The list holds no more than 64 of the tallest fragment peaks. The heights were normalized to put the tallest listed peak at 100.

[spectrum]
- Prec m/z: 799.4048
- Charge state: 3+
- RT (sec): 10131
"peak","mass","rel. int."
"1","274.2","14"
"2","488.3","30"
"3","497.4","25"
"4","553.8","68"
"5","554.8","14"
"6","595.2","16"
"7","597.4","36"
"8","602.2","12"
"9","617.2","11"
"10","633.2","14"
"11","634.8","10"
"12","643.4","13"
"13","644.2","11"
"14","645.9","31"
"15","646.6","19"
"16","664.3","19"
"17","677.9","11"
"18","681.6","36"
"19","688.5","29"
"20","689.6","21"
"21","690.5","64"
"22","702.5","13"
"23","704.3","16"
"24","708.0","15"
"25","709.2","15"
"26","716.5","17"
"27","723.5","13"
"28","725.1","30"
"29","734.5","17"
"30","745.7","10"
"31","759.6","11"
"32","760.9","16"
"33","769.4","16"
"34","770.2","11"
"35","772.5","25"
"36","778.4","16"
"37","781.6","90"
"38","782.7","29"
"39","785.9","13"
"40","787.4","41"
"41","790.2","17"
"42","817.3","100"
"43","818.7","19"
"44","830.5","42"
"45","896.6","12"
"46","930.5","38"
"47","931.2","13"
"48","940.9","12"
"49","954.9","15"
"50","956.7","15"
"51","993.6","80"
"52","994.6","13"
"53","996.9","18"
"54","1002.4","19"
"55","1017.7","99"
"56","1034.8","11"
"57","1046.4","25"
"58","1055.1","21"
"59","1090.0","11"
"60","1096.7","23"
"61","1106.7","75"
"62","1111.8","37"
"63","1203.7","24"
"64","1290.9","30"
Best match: [+229.1629]-LWDWYLSN[+0.9840]ASIEAEEALR - high
Molecular formula: C107[13C]4H163N24[15N]O34
Intensity explained: 53%
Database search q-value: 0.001
From protein: Narbonolide/10-deoxymethynolide synthase PikA1 (PAPYR_8948, A0ABQ8U9J5)
Measured neutral mass: 2395.193 Da
Residues the ladder does not order: L1-W4, N8-A9, E15-A16
Assignments: y4 488.3 | y5 617.2 | y12^2 645.9 | b9-18^2 681.6 | y6 688.5 | b9^2 690.5 | y13^2 702.5 | b10-18^2 725.1 | b11-18^2 781.6 | y7 817.3 | b4 830.5 | y8 930.5 | b5 993.6 | b5 isotope 994.6 | y9 1017.7 | b16^2 1055.1 | b6 1106.7 | b17^2 1111.8 | y11 1203.7 | y12 or b8-18 1290.9

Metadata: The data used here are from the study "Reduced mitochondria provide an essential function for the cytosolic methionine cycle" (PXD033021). The sample is from Paratrimastix pyriformis. Differential centrifugation fractions (9 pellets plus cytosol); SP3 trypsin digestion; TMT10plex labelling; pooled and high-pH reversed-phase fractionated into 8 fractions; nanoLC on 50 cm EASY-Spray column, Orbitrap Fusion SPS-MS3. Conditions of this sample: material: cells; tmt channels: differential centrifugation subcellular fractions (LOPIT). Digestion of the proteins employed trypsin. Which instrument and fragmentation? Orbitrap Fusion and CID. Low-resolution MS/MS; allow 0.5 m/z on fragment masses.